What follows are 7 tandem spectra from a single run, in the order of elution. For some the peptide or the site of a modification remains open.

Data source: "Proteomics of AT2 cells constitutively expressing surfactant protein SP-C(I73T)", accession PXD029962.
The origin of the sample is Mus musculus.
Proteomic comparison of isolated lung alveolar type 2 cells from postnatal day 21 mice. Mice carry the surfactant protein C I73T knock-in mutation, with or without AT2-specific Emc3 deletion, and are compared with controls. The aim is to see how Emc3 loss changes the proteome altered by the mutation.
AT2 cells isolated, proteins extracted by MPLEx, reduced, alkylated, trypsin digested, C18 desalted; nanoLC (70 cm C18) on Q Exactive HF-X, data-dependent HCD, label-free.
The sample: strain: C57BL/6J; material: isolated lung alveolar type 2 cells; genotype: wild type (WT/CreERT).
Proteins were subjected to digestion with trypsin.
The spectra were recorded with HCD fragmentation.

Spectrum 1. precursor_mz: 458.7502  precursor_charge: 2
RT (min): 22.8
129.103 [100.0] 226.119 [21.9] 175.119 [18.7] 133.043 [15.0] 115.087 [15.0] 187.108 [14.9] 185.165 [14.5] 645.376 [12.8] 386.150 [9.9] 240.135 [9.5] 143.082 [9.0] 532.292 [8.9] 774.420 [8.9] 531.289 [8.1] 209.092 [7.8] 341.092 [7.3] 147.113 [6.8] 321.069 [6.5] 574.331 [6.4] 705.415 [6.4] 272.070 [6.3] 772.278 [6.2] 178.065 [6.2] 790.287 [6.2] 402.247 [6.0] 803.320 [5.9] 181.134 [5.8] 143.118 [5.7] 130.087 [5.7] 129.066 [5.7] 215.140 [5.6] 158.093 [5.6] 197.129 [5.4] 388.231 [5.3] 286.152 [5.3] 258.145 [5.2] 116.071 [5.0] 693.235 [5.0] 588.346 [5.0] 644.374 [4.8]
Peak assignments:
mz,ion
175.119,y1 +R
402.247,y3 +VQ
531.289,y4 +E
644.374,y5 +L
143.082,b2 +AA
158.093,y1-NH3
286.152,y2-NH3
115.087,a2
532.292,y4 13C
645.376,y5 13C
Candidates, best first: {"AAELEVQR picked at isotope +1": "99%"}

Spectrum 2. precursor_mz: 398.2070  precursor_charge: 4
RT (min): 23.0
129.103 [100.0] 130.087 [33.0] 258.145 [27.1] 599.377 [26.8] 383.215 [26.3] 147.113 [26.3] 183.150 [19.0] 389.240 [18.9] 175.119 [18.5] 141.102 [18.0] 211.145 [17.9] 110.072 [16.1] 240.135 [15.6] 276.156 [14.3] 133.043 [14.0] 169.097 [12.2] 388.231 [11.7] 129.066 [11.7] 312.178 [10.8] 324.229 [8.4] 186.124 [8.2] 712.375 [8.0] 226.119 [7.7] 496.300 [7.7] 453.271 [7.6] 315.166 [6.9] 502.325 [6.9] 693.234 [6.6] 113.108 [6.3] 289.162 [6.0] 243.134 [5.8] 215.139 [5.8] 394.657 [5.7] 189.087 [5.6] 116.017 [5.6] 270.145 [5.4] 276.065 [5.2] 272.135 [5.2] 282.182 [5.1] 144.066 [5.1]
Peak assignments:
mz,ion
147.113,y1 +K
276.156,y2 +E
389.240,y3 +L
502.325,y4 +L
599.377,y5 +P
129.103,y1-H2O
130.087,y1-NH3
258.145,y2-H2O
282.182,b2-NH3
141.102,b2-H2O^2+
324.229,int(PLL)
453.271,int(PLLE)
133.043,immonium C(cam)
Candidates, best first: {"[Carbamidomethyl]-LKEC[Carbamidomethyl]C[Carbamidomethyl]DKPLLEK": "30%", "LK[Carbamidomethyl]EC[Carbamidomethyl]C[Carbamidomethyl]DKPLLEK": "5%"}
Same sequence; the site is what is uncertain.

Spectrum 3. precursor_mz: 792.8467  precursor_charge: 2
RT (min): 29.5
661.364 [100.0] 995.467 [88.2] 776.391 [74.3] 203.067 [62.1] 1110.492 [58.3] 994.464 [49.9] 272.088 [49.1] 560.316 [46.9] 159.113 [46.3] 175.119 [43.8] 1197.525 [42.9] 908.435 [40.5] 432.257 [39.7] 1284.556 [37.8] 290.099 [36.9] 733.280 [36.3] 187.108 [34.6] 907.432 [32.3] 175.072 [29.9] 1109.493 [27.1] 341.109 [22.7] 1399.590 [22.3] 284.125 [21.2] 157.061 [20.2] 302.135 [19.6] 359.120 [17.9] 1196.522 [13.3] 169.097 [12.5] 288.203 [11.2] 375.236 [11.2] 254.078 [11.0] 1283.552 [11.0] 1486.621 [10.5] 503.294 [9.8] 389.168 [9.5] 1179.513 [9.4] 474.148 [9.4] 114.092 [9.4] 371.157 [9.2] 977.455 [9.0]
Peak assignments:
mz,ion
175.119,y1 +R
288.203,y2 +I
375.236,y3 +S
432.257,y4 +G
503.294,y5 +A
560.316,y6 +G
661.364,y7 +T
776.391,y8 +D
907.432,y9 +M
994.464,y10 +S
1109.493,y11 +D
1196.522,y12 +S
1283.552,y13 +S
187.108,b2 +VS
302.135,b3 +D
389.168,b4 +S
169.097,b2-H2O
284.125,b3-H2O
371.157,b4-H2O
159.113,a2
157.061,int(SS-H2O)
175.072,int(SS)
203.067,int(SD)
272.088,int(SDS-H2O)
290.099,int(SDS)
Candidates, best first: {"VSDSSDSMDTGAGSIR": "99%"}

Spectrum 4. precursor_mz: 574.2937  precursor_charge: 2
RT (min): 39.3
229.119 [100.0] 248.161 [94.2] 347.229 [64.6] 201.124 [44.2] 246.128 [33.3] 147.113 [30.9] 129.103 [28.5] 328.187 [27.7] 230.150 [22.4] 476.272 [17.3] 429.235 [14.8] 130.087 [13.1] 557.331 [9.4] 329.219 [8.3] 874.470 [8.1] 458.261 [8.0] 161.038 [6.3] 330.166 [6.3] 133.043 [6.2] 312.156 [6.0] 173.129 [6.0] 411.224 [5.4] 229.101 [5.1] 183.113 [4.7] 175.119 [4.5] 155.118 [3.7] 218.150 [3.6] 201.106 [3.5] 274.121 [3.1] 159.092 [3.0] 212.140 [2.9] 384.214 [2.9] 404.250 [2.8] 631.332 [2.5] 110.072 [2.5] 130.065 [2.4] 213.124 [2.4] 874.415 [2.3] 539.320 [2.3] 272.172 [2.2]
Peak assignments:
mz,ion
147.113,y1 +K
218.150,y2 +A
404.250,y4 +SV
874.470,y9
274.121,b2 +C[Carbamidomethyl]I
129.103,y1-H2O
130.087,y1-NH3
201.124,y2-NH3
133.043,a1
246.128,a2
Candidates, best first: {"C[Carbamidomethyl]IGGENLSVAK": "65%"}

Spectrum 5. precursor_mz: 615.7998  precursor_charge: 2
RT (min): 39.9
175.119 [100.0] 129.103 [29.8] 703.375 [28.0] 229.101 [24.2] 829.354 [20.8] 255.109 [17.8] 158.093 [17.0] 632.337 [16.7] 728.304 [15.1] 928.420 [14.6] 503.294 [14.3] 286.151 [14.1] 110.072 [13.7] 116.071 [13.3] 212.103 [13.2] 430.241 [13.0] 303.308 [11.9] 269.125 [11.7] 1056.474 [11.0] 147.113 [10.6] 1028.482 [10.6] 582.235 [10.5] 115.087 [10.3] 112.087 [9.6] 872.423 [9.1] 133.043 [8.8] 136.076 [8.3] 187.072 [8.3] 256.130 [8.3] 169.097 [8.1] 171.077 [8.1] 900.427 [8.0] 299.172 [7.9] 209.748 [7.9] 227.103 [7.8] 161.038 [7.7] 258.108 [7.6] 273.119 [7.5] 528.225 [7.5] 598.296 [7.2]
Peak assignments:
mz,ion
175.119,y1 +R
503.294,y4 +TVQ
632.337,y5 +E
703.375,y6 +A
430.241,y7^2+ +R
528.225,b4
728.304,b6 +AE
829.354,b7 +T
928.420,b8 +V
1056.474,b9 +Q
158.093,y1-NH3
286.151,y2-NH3
582.235,b5-NH3
229.101,a2
900.427,a8
1028.482,a9
112.087,immonium R-NH3
Candidates, best first: {"C[Pyro-carbamidomethyl]IDRAETVQR": "70%"}

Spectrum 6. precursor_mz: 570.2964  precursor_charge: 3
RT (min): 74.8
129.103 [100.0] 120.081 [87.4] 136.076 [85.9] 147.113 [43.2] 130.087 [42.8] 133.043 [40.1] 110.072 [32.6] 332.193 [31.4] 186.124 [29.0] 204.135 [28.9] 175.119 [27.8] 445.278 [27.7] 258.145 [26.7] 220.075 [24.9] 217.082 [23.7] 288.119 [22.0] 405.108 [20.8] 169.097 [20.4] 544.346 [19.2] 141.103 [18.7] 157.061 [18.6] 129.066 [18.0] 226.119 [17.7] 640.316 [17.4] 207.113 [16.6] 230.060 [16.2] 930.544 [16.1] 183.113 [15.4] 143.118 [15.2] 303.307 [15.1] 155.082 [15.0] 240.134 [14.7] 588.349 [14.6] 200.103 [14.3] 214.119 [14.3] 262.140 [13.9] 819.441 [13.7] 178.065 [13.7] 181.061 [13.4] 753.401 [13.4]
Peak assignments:
mz,ion
147.113,y1 +K
204.135,y2 +G
332.193,y4 +GA
445.278,y5 +I
544.346,y6 +V
129.103,y1-H2O
130.087,y1-NH3
186.124,y2-H2O
258.145,y3-NH3
230.060,b2-H2O
133.043,a1
220.075,a2
136.076,immonium Y
Candidates, best first: {"C[Carbamidomethyl]SQAVYAAEK[Carbamidomethyl]VIGAGK": "30%"}

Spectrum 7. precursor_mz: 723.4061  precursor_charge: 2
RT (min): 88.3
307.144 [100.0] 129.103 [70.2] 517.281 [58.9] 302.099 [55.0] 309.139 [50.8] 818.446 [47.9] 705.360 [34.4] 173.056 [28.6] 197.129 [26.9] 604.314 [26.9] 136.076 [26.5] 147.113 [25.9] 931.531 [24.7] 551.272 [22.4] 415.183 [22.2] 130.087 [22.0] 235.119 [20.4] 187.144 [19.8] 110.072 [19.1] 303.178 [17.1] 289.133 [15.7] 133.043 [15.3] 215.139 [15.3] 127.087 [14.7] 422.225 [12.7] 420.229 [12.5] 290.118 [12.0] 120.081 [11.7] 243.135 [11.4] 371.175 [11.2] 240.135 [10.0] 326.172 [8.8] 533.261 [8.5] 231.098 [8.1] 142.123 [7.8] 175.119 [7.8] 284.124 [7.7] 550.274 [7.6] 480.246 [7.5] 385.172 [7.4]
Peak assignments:
mz,ion
147.113,y1 +K
307.144,y2 +C[Carbamidomethyl]
420.229,y3 +L
517.281,y4 +P
604.314,y5 +S
705.360,y6 +T
818.446,y7 +L
931.531,y8 +I
130.087,y1-NH3
289.133,y2-H2O
290.118,y2-NH3
240.135,b2-H2O
129.103,a1
187.144,int(LT-CO)
197.129,int(LT-H2O)
215.139,int(LT)
231.098,int(TE)
371.175,int(PLC[Carbamidomethyl])
133.043,immonium C(cam)
Candidates, best first: {"[Carbamyl]-LTEKILTSPLC[Carbamidomethyl]K": "45%", "LTEK[Carbamyl]ILTSPLC[Carbamidomethyl]K": "45%"}
Same sequence; the site is what is uncertain.